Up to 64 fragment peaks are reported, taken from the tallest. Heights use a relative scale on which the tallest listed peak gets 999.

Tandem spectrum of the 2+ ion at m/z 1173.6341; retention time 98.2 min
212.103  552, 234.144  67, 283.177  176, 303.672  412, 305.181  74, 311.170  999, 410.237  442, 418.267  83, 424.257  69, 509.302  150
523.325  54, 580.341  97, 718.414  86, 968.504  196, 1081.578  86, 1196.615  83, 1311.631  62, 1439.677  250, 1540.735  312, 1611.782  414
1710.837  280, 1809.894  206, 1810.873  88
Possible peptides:
1) ILPNVVVATGADDISYSNVIASK - 99%
PTMs: none
Precursor error: +2.5 ppm
Explained intensity: 86%
Bonds covered: 13 of 22
Source protein: Cyclic-di-AMP phosphodiesterase (IGS65_007480, A0AAX1K1C2)
Position in protein: 552-574
Organism: Streptococcus mutans
Residues the ladder does not order: I1-V5, G10-A11, S15-Y16, S17-V19, S22-K23
Annotated peaks: 234.144 [y2]; 305.181 [y3]; 418.267 [y4]; 718.414 [y7]; 968.504 [y9]; 1081.578 [y10]; 1196.615 [y11]; 1311.631 [y12]; 1439.677 [y14]; 1540.735 [y15]; 1611.782 [y16]; 1710.837 [y17]; 1809.894 [y18]; 212.103 [internal-PN]; 311.170 [internal-PNV]; 410.237 [internal-PNVV]; 424.257 [internal-LPNV]; 509.302 [internal-PNVVV]; 580.341 [internal-PNVVVA]

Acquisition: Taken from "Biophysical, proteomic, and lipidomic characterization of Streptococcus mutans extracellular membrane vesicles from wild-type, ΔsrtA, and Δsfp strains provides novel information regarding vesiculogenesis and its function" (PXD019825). Species: Streptococcus mutans serotype C. Experimental condition: material: cytoplasmic membrane; medium: Terleckyj defined medium; genotype: wild type. Proteins were digested with trypsin. Instrument for these spectra: Q Exactive HF.